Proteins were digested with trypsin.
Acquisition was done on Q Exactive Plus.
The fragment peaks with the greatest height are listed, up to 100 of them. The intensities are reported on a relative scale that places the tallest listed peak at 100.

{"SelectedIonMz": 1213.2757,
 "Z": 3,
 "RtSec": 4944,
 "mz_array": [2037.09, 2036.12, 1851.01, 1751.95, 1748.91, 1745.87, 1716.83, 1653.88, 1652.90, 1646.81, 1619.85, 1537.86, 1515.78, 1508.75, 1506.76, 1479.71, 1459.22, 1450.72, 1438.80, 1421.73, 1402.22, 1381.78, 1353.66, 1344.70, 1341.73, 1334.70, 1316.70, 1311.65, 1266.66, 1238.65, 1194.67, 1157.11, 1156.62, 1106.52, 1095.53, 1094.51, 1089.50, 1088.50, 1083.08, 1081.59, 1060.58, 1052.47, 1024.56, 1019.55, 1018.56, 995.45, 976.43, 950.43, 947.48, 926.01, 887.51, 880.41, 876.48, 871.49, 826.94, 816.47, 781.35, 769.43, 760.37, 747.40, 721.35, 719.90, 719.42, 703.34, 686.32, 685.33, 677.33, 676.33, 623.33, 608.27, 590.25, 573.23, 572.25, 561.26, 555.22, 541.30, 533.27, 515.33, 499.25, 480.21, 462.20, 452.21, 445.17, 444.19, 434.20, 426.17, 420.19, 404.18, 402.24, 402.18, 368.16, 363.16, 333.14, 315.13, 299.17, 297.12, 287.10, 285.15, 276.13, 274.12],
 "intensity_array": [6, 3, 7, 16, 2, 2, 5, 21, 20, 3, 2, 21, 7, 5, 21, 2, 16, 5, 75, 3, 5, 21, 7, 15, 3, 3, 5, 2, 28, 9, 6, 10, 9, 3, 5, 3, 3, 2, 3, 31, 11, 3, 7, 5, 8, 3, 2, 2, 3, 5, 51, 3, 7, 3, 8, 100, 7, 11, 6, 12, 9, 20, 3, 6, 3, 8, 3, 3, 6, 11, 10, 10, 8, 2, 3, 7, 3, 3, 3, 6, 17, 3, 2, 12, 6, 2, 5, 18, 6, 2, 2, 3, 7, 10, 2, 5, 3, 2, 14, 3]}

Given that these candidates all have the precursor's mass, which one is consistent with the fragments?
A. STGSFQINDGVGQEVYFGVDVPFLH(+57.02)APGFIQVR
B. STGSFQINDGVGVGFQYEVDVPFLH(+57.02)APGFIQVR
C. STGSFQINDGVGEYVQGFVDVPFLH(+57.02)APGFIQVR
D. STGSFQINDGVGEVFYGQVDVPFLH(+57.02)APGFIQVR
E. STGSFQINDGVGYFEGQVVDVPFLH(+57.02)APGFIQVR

Answer: E

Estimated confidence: highly likely
What each peak is:
y3	402.24
y4	515.33
y6	719.42
y7	816.47
y8	887.51
y9	1081.59
y9^2+	541.30
y10	1194.67
y11	1341.73
y12	1438.80
y12^2+	719.90
y13	1537.86
y13^2+	769.43
y14	1652.90
y14^2+	826.94
y15	1751.95
y15^2+	876.48
y16	1851.01
y16^2+	926.01
y18	2036.12
y18^2+	1018.56
y19^2+	1083.08
y20^2+	1156.62
y22^2+	1266.66
y24^2+	1344.70
y25^2+	1402.22
y26^2+	1459.22
y27^2+	1515.78
b4	333.14
b5	480.21
b6	608.27
b7	721.35
b9	950.43
b11	1106.52
y26-NH3^2+	1450.72
y27-H2O^2+	1506.76
y31-NH3^2+	1716.83
b4-H2O	315.13
b5-H2O	462.20
b6-H2O	590.25
b7-H2O	703.34
b11-H2O	1088.50
b11-NH3	1089.50
b28-H2O^2+	1479.71
a5	452.21
int(FQ)	276.13
int(GQV)	285.15
int(NDG)	287.10
int(SFQ)	363.16
int(GYF)	368.16
int(GSFQ)	420.19